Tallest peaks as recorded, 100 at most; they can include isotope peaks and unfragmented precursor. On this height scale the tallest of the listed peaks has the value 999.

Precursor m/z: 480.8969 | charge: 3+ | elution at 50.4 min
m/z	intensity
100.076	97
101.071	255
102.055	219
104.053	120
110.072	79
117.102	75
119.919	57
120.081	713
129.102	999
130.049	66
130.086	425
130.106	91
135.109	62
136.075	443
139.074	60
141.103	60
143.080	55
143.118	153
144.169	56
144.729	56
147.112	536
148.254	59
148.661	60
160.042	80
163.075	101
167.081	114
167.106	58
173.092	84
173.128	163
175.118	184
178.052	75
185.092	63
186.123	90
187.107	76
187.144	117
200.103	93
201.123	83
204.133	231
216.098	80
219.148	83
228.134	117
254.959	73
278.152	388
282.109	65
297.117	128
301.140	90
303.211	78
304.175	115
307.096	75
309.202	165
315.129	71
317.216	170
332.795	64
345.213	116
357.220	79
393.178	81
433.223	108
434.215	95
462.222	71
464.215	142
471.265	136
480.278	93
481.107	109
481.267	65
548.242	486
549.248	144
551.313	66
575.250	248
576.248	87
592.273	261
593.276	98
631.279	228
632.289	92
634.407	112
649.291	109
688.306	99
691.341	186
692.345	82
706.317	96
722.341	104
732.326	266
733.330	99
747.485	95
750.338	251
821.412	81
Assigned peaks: 147.11: y1 +K; 278.15: y2 +M; 393.18: y3 +D; 464.22: y4 +A; 592.27: y5 +Q; 691.34: y6 +V; 304.18: b2 +RF; 548.24: b4 +ED; 649.29: b5 +T; 750.34: b6 +T; 129.10: y1-H2O; 130.09: y1-NH3; 575.25: y5-NH3; 631.28: b5-H2O; 732.33: b6-H2O; 722.34: a6; 173.13: TV-CO internal; 200.10: QA internal; 201.12: TV internal; 228.13: VQ internal; 315.13: QAD internal; 101.07: imm Q; 102.06: imm E; 104.05: imm M; 120.08: imm F; 130.11: y1-H2O isotope; 549.25: b4 isotope; 576.25: y5-NH3 isotope; 593.28: y5 isotope; 692.35: y6 isotope; 733.33: b6-H2O isotope
Sequence: RFEDTTVQADMK
Estimated confidence: 0.99
Not ruled out: none
Modified residues: none
Precursor error: -1.8 ppm
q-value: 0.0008
Protein match: Heat shock 70 kDa protein cognate 4 (A0A8R2A6W2)
Protein positions: 78-89
Taxon: Acyrthosiphon pisum
Residues whose order the peaks leave open: R1-F2, E3-D4

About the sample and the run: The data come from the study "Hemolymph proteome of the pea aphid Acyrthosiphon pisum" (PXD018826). Sample source (organism): Acyrthosiphon pisum. Hemolymph from 150 adults pooled, centrifuged; supernatant separated by 2D electrophoresis, silver stained; spots excised, reduced, alkylated, trypsin digested; nanoLC C18 (PepMap) Q Exactive, Top10 HCD data-dependent acquisition. Sample conditions: strain: LL01; material: hemolymph; extract: hemolymph supernatant, 2D gel spot, trypsin digest; fraction: 2D gel spot 7. Digest: trypsin. Spectra were acquired on Q Exactive.